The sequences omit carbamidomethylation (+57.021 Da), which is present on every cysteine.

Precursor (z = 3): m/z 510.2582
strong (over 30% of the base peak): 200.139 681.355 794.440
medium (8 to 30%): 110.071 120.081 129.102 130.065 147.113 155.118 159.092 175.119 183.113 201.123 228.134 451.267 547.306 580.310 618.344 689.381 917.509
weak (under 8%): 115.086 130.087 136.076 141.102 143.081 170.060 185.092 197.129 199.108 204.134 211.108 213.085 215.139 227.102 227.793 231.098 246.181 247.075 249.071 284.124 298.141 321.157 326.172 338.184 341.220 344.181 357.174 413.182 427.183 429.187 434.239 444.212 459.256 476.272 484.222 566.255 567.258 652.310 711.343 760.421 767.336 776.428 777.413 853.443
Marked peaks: y(1) = 147.113, y(2) = 246.181, y(4) = 476.272, y(5) = 547.306, y(6) = 618.344, y(7) = 689.381, y(8) = 760.421, b(2) = 228.134, b(3) = 357.174, y(1)-H2O = 129.102, y(1)-NH3 = 130.087, b(2)-NH3 = 211.108, a(2) = 200.139, int. PEW = 413.182, int. PEWA = 484.222, immonium W = 159.092
Top candidate: NLEPEWAAAATEVK, very strong, 99%
PTMs: none | Precursor error: -2.7 ppm | Explained intensity: 35% | Cleavages seen: 9 of 13 | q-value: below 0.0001 | Protein: Protein disulfide-isomerase A6 (Pdia6, Q922R8) | Position in protein: 195-208 | Observed mass: 1527.753 Da | Order not shown by the fragments: N1-L2, P4-W6, T11-E12

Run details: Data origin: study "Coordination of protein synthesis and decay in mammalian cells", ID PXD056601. Sample organism: Mus musculus. Cleaved with trypsin. Acquired on Orbitrap Exploris 480 with HCD.